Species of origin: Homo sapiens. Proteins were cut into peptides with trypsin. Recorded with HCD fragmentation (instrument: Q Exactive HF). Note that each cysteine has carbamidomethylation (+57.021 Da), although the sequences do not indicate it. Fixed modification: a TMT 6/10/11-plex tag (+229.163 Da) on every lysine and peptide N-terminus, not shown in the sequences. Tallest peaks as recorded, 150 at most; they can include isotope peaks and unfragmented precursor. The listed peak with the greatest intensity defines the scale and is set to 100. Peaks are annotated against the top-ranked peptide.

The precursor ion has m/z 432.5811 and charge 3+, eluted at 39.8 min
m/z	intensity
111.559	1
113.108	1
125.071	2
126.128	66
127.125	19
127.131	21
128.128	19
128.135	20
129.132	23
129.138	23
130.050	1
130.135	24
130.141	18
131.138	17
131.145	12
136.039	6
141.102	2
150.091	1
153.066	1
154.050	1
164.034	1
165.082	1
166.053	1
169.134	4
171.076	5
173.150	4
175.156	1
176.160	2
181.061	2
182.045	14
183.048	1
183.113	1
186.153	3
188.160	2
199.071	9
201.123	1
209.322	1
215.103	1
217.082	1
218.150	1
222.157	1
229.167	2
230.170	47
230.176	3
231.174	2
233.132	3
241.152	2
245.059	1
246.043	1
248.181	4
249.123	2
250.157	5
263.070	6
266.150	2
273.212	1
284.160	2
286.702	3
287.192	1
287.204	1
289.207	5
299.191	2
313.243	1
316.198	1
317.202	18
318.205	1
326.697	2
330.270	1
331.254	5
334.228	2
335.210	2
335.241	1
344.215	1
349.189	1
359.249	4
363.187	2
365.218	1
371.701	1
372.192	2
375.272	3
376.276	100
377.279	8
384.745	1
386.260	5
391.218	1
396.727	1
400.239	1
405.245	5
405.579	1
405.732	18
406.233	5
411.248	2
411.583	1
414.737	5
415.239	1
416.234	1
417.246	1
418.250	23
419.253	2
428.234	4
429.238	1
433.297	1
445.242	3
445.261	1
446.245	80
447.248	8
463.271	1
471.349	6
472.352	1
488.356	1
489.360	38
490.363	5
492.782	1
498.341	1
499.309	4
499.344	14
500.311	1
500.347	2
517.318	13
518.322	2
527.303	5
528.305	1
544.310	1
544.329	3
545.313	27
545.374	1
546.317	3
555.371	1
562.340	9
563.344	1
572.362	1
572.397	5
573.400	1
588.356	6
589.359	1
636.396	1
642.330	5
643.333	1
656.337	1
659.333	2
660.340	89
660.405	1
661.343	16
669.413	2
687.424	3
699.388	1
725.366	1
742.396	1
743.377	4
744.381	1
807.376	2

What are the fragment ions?
* 126.13 = tag reporter
* 127.13 = tag reporter
* 127.13 = tag reporter
* 128.13 = tag reporter
* 128.14 = tag reporter
* 129.13 = tag reporter
* 129.14 = tag reporter
* 130.14 = tag reporter
* 130.14 = tag reporter
* 131.14 = tag reporter
* 131.15 = tag reporter
* 215.10 = internal-VD
* 230.17 = tag ion
* 231.17 = tag ion isotope
* 263.07 = internal-DM[Oxidation]
* 289.21 = a1+
* 317.20 = b1+
* 318.21 = b1+ isotope
* 359.25 = y1-NH3+
* 376.28 = y1+
* 377.28 = y1+ isotope
* 411.25 = precursor-CH4SO+++
* 411.58 = precursor-CH4SO+++ isotope
* 418.25 = a2+
* 419.25 = a2+ isotope
* 428.23 = b2-H2O+
* 429.24 = b2-H2O+ isotope
* 446.25 = b2+
* 447.25 = b2+ isotope
* 471.35 = y2-H2O+
* 472.35 = y2-H2O+ isotope
* 489.36 = y2+
* 490.36 = y2+ isotope
* 517.32 = a3+
* 518.32 = a3+ isotope
* 527.30 = b3-H2O+
* 528.31 = b3-H2O+ isotope
* 545.31 = b3+
* 546.32 = b3+ isotope
* 572.40 = y3-CH4SO+
* 573.40 = y3-CH4SO+ isotope
* 636.40 = y3+
* 642.33 = b4-H2O+
* 643.33 = b4-H2O+ isotope
* 660.34 = b4+
* 661.34 = b4+ isotope
* 687.42 = y4-CH4SO+
* 743.38 = b5-CH4SO+
* 744.38 = b5-CH4SO+ isotope
* 807.38 = b5+

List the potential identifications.
SEVDM[Oxidation]LK (confidence 0.99)

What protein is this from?
Annexin A2 (ANXA2, P07355), residues 296 to 302; number of other genes with the same peptide: 1.

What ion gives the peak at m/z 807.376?
Ion: b5+. m/z: 807.376. Corresponds to the first 5 residues (SEVDM), charge 1+.

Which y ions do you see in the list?
y1, y2 and y3.

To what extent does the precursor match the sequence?
Theory gives m/z 432.5809; the error is then +0.5 ppm.